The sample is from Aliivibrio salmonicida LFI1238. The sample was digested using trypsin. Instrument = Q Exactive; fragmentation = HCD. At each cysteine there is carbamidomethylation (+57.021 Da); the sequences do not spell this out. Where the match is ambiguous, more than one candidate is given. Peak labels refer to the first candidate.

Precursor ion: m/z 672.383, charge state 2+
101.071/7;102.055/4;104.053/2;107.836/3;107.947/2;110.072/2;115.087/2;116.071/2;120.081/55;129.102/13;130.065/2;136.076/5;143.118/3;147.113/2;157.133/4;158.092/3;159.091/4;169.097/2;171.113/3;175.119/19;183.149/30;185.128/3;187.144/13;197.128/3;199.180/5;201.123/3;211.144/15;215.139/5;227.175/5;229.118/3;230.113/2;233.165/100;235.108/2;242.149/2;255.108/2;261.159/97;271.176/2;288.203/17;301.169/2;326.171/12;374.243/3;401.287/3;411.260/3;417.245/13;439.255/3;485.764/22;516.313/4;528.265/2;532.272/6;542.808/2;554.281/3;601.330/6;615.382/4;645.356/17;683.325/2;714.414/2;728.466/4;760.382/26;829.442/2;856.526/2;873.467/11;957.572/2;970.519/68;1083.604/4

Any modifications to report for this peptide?
No, none to report.

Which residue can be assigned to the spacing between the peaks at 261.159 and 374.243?
A gap of 113.084 fits leucine or isoleucine (L/I), residue mass 113.084.

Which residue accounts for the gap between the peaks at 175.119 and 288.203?
The match is leucine or isoleucine (L/I): gap 113.084, residue mass 113.084.

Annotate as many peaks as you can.
233.17 (a2); 261.16 (b2); 970.52 (y8); 120.08 (imm F); 183.15 (IP-CO internal); 760.38 (y6); 485.76 (y8++); 175.12 (y1); 645.36 (y5); 288.20 (y2); 211.14 (IP internal); 417.25 (y3); 326.17 (PLD internal); 873.47 (y7); 532.27 (y4); 1083.60 (y9); 102.06 (imm E); 158.09 (y1-NH3); 229.12 (LD internal); 374.24 (b3); 201.12 (LD-CO internal); 554.28 (PLDID internal); 439.26 (IPLD internal); 271.18 (y2-NH3); 683.33 (PLDIDE internal)

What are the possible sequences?
LFIPLDIDEIR (confidence 99%)